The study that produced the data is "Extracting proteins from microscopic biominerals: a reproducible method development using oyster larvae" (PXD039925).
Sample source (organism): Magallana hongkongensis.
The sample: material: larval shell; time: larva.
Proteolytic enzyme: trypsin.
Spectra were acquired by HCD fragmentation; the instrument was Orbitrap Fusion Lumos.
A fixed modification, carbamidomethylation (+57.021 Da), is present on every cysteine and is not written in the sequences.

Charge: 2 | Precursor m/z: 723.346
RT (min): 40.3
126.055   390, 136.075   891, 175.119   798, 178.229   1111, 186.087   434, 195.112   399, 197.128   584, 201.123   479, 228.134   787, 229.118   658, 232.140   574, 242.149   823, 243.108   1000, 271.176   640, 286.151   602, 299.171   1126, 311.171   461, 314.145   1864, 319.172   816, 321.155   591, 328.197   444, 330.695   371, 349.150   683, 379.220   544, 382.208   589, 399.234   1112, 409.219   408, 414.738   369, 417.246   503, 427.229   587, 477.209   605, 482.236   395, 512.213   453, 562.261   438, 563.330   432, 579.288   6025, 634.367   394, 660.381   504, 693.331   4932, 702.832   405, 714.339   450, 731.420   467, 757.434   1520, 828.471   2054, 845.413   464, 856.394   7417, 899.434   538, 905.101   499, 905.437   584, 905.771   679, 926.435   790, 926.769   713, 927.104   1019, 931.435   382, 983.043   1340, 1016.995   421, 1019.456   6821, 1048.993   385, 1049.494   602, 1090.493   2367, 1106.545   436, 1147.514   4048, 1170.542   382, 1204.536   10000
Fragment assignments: 175.119 (y1 +R), 232.140 (y2 +G), 319.172 (y3 +S), 482.236 (y4 +Y), 579.288 (y5 +P), 693.331 (y6 +N), 856.394 (y7 +Y), 1019.456 (y8 +Y), 1090.493 (y9 +A), 1147.514 (y10 +G), 1204.536 (y11 +G), 242.149 (b3 +GAI), 299.171 (b4 +G), 427.229 (b6 +GA), 562.261 (y5-NH3), 409.219 (b6-H2O), 271.176 (a4), 399.234 (a6), 714.339 (prec-H2O^2), 186.087 (int. GGA), 228.134 (int. IGG), 349.150 (int. GGAY), 512.213 (int. AYYN), 136.075 (Imm-Y)
Top candidate: GAIGGAYYNPYSGR [high]
Chemical formula: C65H92N18O20; Monoisotopic mass: 1444.6735 Da; Backbone bonds with an ion: 11 of 13; Order taken from the database: G1-I3